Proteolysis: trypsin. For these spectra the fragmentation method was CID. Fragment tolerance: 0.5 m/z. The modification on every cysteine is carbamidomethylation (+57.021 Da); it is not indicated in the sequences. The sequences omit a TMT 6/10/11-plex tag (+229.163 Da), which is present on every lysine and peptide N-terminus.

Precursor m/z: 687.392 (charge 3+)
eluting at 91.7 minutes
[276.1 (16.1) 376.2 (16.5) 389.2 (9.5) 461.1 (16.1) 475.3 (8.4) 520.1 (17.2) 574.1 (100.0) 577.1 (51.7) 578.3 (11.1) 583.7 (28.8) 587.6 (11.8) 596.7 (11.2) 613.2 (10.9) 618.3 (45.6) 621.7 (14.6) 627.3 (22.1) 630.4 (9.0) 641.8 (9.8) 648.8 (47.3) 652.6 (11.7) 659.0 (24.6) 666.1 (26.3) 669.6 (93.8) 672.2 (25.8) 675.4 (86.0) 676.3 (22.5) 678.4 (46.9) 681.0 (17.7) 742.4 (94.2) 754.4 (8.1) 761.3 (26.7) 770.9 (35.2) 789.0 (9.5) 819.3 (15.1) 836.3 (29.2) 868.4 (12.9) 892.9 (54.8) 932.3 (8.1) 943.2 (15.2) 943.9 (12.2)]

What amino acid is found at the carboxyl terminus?
That is arginine (R).

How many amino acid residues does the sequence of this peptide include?
A total of 17 residues.

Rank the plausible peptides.
VLTEPVQSTSLVGMLTR
Chance of being right: 0.99

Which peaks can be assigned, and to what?
742.4 b12 2+, 892.9 b15 2+, 577.1 y5, 770.9 b13 2+, 836.3 b14 2+, 583.7 b9-H2O 2+, 672.2 b4, 627.3 b10-H2O 2+, 520.1 y4, 276.1 y2, 868.4 b6, 596.7 y11 2+, 578.3 y5 M+1, 389.2 y3

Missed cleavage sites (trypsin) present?
No missed cleavages.

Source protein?
Protein phosphatase 1 regulatory subunit 21 (Ppp1r21, Q3TDD9), residues 635 to 651.

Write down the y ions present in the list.
y2, y3, y4, y5 and y11.

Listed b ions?
b4, b6, b12, b13, b14 and b15.